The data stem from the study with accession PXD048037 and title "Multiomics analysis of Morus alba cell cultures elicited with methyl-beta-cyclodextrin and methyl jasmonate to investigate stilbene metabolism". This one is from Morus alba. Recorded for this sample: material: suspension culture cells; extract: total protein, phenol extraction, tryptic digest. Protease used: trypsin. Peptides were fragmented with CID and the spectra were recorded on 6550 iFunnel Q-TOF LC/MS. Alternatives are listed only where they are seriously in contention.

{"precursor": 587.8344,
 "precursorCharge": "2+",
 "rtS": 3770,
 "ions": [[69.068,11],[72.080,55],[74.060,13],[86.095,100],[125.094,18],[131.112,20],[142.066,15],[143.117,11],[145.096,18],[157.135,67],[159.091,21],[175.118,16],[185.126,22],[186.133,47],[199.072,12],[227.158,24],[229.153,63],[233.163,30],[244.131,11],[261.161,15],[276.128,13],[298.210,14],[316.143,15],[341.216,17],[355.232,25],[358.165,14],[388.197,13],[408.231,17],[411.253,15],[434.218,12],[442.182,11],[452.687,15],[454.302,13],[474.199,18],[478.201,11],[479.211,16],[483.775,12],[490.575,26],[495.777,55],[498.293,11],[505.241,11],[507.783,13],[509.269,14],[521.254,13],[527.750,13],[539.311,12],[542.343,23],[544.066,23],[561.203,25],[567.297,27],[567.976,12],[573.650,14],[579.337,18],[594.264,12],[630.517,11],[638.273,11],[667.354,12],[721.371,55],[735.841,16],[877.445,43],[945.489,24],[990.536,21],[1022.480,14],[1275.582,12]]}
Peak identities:
ion	m/z
L/I immonium	86.10
a2	157.14
y9^2	495.78
y6	721.37
V immonium	72.08
y8	877.45
b4	355.23
b2	185.13
y9	990.54
y1	175.12
b3	298.21
b5	454.30
y4	521.25
y3	434.22
internal GVS	244.13
Likeliest peptide: AILGVSLSVC[+57.0215]R (confidence 0.99)
PTMs: carbamidomethylation on C10 | Formula: C50H91N15O15S | Intensity explained: 38% | Bond coverage: 7 of 10 | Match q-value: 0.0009 | Order not fixed by the main ion series: A1-I2, S6-L7, V9-C10